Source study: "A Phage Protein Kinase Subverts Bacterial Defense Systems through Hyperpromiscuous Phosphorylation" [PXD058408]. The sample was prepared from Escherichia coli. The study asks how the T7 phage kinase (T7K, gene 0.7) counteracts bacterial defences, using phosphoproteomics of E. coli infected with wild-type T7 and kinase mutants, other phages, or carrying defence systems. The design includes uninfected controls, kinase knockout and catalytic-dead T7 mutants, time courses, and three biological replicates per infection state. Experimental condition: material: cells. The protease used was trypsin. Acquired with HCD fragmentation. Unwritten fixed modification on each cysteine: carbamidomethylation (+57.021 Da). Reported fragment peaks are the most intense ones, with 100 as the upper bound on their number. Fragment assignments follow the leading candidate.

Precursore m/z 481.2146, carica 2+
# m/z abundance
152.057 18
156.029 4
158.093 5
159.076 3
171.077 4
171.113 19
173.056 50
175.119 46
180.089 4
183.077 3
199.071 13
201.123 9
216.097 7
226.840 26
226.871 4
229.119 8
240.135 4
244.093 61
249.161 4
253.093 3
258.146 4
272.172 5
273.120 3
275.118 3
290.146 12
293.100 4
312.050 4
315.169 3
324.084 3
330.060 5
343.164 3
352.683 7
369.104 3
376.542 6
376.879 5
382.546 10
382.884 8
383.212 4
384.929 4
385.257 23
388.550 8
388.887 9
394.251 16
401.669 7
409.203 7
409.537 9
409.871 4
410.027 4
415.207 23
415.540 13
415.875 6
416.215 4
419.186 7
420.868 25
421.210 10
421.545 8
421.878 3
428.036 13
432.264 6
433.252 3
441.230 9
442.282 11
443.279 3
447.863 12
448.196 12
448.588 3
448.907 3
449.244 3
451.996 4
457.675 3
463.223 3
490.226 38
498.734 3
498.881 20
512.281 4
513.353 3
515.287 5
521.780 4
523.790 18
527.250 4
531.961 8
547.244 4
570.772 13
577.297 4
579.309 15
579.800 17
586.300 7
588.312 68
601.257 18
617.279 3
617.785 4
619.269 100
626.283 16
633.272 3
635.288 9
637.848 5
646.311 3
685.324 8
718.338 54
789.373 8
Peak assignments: y1 = 175.119 | y2 = 290.146 | y3 = 419.186 | y4 = 490.226 | y5 = 619.269 | y6 = 718.338 | y7 = 789.373 | b2 = 173.056 | b3 = 244.093 | b4 = 343.164 | y1-NH3 = 158.093 | y2-NH3 = 273.120 | y5-H2O = 601.257 | a3 = 216.097 | a4 = 315.169
Rank 1: DGAVEAEDR (99%)
Mods: none
Elemental formula: C37H60N12O18
Cleavages seen: 7 of 8
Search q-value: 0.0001
Protein: Trigger factor (tig, P0A851)
Protein positions: 155-163
Organism: Escherichia coli
Neutral mass: 960.415 Da
Order not fixed by the main ion series: D1-G2